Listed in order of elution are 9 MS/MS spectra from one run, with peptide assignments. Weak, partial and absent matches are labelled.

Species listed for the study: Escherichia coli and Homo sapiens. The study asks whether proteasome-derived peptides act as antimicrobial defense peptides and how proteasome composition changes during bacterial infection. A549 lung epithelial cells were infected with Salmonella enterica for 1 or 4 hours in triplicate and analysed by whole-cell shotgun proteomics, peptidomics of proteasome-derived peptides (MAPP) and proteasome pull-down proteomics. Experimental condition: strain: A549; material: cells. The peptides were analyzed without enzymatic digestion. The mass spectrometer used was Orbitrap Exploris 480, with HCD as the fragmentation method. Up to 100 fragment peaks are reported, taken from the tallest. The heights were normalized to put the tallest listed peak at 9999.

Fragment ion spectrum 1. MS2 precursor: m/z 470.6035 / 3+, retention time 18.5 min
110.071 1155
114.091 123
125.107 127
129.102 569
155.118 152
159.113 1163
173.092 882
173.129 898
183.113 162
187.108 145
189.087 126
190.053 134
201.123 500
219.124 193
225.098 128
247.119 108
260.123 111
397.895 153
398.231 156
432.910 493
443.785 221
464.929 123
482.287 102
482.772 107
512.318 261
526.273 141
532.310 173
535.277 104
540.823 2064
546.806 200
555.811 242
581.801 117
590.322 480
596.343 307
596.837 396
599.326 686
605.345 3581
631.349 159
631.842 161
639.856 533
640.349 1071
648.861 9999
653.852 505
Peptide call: LSEGHQRTVRKV
How sure: fairly high
Other candidates: none in contention
Annotated peaks:
| m/z | ion |
|---|---|
| 443.785 | y7^2 |
| 512.318 | y8^2 |
| 540.823 | y9^2 |
| 605.345 | y10^2 |
| 648.861 | y11^2 |
| 432.910 | y11^3 |
| 201.123 | b2 |
| 532.310 | y9-NH3^2 |
| 596.343 | y10-H2O^2 |
| 596.837 | y10-NH3^2 |
| 639.856 | y11-H2O^2 |
| 640.349 | y11-NH3^2 |
| 183.113 | b2-H2O |
| 173.129 | a2 |
| 464.929 | prec-NH3^3 |
| 110.071 | immonium H |

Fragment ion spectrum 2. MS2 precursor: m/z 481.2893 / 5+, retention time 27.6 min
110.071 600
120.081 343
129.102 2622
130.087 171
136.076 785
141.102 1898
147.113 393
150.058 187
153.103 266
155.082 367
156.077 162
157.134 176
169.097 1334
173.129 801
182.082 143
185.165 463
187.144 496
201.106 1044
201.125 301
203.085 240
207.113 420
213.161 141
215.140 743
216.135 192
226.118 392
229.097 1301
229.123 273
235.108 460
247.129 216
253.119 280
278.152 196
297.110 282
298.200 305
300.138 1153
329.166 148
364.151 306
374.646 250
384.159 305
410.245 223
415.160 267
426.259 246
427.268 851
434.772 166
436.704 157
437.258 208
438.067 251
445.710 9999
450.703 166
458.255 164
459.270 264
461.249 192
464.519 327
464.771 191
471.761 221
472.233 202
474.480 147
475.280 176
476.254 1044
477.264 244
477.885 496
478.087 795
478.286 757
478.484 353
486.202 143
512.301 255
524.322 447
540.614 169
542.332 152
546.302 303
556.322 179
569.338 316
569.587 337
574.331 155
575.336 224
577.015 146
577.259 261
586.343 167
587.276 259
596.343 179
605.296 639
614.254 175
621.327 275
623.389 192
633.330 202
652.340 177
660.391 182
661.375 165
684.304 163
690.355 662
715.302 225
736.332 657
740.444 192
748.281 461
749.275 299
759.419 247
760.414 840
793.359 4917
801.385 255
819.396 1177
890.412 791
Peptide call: KAVRKVADSKKLESKLDYKPV
How sure: medium
Other candidates: none in contention
Annotated peaks:
| m/z | ion |
|---|---|
| 215.140 | y2 |
| 621.327 | y5 |
| 475.280 | y8^2 |
| 596.343 | y10^2 |
| 660.391 | y11^2 |
| 512.301 | y13^3 |
| 574.331 | y15^3 |
| 434.772 | b8^2 |
| 478.286 | b9^2 |
| 542.332 | b10^2 |
| 759.419 | y13-NH3^2 |
| 141.102 | b3-H2O^2 |
| 426.259 | b8-NH3^2 |
| 477.885 | prec-NH3^5 |
| 136.076 | immonium Y |
| 478.087 | prec-NH3^5 iso1 |
Further peaks fit a co-eluting peptide: APGMEPTMK, charge 2, m/z 481.23; its peaks: y1 147.113, b2 169.097, b3 226.118, y2 278.152, y4 476.254, b5 486.202, y5 605.296, b7 684.304, y7 793.359, y8 890.412

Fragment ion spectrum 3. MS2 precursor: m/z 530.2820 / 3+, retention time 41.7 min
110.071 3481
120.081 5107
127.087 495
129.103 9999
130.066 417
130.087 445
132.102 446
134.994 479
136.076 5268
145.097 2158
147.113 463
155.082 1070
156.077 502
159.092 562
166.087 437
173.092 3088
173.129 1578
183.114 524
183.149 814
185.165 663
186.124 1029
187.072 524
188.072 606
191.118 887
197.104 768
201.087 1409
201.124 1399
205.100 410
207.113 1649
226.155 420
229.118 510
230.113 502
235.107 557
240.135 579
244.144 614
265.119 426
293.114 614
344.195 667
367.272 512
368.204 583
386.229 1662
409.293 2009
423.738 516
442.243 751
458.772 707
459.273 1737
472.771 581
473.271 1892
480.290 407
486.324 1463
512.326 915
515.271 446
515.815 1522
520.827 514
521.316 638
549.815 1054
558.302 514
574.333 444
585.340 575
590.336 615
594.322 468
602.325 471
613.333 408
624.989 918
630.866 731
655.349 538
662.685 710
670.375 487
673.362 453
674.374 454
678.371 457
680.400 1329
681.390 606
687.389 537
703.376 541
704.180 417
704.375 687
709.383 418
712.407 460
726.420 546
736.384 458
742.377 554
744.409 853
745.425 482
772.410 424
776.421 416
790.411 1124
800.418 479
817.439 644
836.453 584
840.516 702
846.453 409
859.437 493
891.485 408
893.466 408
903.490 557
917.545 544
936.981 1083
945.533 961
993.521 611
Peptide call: TATQKTVDGPSGKLW
How sure: fairly high
Other candidates: none in contention
Annotated peaks:
| m/z | ion |
|---|---|
| 205.100 | y1 |
| 590.336 | y5 |
| 687.389 | y6 |
| 344.195 | y6^2 |
| 744.409 | y7 |
| 859.437 | y8 |
| 594.322 | y11^2 |
| 173.092 | b2 |
| 155.082 | b2-H2O |
| 613.333 | b6-H2O |
| 712.407 | b7-H2O |
| 145.097 | a2 |
| 159.092 | immonium W |

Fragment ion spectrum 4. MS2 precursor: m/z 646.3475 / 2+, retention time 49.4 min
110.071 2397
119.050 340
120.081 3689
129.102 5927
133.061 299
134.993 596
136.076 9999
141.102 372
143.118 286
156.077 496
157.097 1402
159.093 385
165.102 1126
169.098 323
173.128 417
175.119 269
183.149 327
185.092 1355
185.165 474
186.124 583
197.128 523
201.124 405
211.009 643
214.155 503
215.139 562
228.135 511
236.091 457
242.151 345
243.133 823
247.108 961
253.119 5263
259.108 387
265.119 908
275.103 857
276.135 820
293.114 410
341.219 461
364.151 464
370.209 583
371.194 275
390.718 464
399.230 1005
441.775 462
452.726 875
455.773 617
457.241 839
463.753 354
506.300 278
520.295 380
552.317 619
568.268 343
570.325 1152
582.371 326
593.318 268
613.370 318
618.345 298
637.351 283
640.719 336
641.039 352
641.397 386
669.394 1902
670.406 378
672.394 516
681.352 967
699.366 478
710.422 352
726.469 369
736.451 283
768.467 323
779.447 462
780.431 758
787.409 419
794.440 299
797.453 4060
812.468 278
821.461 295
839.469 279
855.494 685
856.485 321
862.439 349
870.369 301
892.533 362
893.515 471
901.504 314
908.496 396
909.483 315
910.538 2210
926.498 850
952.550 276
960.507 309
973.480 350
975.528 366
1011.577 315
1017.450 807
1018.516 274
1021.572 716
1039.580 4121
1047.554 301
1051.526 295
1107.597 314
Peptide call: SPSGKLVQIEYA
How sure: fairly high
Other candidates: none in contention
Annotated peaks:
| m/z | ion |
|---|---|
| 253.119 | y2 |
| 1107.597 | y10 |
| 185.092 | b2 |
| 457.241 | b5 |
| 570.325 | b6 |
| 669.394 | b7 |
| 797.453 | b8 |
| 399.230 | b8^2 |
| 910.538 | b9 |
| 455.773 | b9^2 |
| 1039.580 | b10 |
| 520.295 | b10^2 |
| 364.151 | y3-H2O |
| 552.317 | b6-H2O |
| 779.447 | b8-H2O |
| 780.431 | b8-NH3 |
| 390.718 | b8-NH3^2 |
| 892.533 | b9-H2O |
| 893.515 | b9-NH3 |
| 1021.572 | b10-H2O |
| 593.318 | b11-NH3^2 |
| 157.097 | a2 |
| 641.397 | a7 |
| 186.124 | int. GK |
| 214.155 | int. QI-CO |
| 215.139 | int. IE-CO |
| 228.135 | int. VQ |
| 242.151 | int. QI |
| 243.133 | int. IE |
| 265.119 | int. EY-CO |
| 275.103 | int. EY-H2O |
| 293.114 | int. EY |
| 341.219 | int. LVQ |
| 370.209 | int. PSGK |
| 371.194 | int. QIE |
| 136.076 | immonium Y |

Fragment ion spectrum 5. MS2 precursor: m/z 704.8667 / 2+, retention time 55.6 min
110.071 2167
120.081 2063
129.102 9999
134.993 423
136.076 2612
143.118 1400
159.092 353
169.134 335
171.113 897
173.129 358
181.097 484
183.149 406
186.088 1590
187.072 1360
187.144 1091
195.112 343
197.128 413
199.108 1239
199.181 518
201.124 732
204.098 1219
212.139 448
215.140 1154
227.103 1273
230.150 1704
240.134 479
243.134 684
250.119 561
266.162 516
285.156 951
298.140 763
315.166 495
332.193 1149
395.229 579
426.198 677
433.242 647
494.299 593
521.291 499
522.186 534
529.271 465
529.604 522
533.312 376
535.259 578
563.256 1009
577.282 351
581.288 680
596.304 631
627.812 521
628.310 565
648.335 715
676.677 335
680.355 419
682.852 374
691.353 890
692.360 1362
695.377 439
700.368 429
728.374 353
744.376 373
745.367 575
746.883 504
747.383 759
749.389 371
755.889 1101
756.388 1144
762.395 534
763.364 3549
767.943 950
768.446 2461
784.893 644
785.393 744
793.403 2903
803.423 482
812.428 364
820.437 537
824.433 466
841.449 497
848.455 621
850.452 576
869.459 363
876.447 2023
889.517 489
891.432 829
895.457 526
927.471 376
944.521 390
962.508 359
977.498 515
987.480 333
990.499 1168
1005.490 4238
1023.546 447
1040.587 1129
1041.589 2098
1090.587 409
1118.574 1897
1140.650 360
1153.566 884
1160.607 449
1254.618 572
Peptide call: unassigned

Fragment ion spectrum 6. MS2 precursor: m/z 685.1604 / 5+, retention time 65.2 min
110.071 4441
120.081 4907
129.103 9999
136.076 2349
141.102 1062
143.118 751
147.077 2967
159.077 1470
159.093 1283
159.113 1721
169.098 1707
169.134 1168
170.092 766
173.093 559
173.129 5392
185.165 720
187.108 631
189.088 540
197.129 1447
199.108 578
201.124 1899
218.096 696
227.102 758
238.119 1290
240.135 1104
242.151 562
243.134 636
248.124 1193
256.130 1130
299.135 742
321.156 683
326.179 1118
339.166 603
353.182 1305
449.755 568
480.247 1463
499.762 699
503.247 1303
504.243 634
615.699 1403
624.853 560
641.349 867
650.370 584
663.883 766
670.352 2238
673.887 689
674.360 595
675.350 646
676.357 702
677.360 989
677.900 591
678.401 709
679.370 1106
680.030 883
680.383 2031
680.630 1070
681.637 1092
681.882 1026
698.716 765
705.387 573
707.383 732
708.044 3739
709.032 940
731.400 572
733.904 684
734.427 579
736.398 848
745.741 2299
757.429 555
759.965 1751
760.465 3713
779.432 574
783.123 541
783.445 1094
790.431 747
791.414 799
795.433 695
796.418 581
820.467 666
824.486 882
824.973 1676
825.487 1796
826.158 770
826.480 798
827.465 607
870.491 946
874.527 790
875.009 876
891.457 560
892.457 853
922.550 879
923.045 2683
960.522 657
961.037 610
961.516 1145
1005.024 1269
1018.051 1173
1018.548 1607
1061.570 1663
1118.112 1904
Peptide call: unknown

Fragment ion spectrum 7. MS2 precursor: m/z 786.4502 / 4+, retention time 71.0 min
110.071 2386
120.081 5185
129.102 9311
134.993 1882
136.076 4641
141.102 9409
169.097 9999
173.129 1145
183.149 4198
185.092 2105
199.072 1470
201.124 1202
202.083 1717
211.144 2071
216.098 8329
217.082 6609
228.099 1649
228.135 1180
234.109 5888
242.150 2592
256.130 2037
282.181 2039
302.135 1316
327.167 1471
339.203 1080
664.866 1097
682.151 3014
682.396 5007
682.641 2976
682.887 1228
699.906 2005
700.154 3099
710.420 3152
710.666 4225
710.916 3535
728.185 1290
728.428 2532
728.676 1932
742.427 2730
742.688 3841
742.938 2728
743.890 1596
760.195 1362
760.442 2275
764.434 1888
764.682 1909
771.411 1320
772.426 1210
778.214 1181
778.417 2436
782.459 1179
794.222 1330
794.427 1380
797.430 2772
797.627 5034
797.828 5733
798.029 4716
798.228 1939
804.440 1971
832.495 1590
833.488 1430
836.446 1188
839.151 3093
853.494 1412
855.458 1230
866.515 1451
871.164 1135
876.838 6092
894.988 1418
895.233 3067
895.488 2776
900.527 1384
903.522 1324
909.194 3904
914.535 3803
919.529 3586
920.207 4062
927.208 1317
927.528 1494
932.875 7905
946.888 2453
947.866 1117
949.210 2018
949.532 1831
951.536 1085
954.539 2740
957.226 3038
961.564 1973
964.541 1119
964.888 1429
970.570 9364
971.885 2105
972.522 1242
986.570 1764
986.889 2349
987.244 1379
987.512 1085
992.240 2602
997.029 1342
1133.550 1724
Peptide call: no peptide assigned

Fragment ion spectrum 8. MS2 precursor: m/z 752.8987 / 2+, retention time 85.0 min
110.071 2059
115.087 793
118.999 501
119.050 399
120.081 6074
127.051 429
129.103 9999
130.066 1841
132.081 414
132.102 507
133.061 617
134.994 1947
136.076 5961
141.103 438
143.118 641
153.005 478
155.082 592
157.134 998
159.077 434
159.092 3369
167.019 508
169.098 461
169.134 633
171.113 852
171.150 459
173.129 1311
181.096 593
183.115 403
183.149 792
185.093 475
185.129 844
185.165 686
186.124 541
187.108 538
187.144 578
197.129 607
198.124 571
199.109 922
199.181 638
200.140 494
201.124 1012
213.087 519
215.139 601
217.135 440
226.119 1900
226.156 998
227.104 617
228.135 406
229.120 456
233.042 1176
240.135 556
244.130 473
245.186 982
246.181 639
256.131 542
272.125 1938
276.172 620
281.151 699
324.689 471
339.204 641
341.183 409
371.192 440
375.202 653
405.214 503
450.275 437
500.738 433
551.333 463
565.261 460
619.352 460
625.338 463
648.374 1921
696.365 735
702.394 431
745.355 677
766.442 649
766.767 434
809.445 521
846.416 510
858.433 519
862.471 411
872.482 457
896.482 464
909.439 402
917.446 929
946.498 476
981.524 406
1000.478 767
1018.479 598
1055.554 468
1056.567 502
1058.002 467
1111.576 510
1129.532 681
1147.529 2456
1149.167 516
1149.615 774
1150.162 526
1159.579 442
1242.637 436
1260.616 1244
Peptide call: KSWDVETATELLL
How sure: fairly high
Other candidates: none in contention
Annotated peaks:
| m/z | ion |
|---|---|
| 132.102 | y1 |
| 245.186 | y2 |
| 745.355 | b6 |
| 917.446 | b8 |
| 1018.479 | b9 |
| 1147.529 | b10 |
| 1260.616 | b11 |
| 198.124 | b2-H2O |
| 199.109 | b2-NH3 |
| 1000.478 | b9-H2O |
| 500.738 | b9-H2O^2 |
| 1129.532 | b10-H2O |
| 565.261 | b10-H2O^2 |
| 159.092 | immonium W |

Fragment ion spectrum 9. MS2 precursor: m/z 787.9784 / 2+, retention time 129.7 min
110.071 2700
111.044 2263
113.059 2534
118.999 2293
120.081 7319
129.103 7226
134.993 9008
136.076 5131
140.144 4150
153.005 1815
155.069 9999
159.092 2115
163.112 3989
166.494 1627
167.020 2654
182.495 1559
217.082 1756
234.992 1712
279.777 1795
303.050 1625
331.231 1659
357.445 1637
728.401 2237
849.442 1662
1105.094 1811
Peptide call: no reliable match